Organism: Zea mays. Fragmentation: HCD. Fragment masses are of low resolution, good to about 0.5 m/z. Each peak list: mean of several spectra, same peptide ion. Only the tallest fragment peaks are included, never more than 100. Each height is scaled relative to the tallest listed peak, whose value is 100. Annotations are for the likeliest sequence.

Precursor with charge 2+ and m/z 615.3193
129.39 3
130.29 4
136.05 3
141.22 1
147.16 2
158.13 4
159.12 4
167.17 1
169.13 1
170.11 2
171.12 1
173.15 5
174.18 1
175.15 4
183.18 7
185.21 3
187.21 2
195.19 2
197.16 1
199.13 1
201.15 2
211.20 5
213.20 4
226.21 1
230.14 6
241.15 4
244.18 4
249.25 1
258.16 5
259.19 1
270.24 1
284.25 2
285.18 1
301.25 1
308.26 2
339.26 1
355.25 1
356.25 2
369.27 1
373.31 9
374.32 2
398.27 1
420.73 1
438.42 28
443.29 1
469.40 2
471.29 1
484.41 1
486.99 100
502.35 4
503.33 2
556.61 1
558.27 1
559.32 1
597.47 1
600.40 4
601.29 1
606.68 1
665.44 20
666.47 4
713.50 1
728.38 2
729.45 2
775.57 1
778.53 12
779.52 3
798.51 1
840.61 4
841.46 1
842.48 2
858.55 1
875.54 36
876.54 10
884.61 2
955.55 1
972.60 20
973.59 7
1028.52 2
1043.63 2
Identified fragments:
175.15,y1
373.31,y3
502.35,y4
665.44,y5
778.53,y6
875.54,y7
438.42,y7²⁺
972.60,y8
486.99,y8²⁺
1043.63,y9
258.16,b2
158.13,y1-NH3
356.25,y3-NH3
241.15,b2-NH3
230.14,a2
136.05,imm(Y)
374.32,y3 iso1
666.47,y5 iso1
779.52,y6 iso1
876.54,y7 iso1
973.59,y8 iso1
Interpretation: WAPPLYEPTR - near certain
Elemental formula: C59H84N14O15; Monoisotopic mass: 1228.6241 Da; Intensity explained: 72%; Cleavages seen: 8 of 9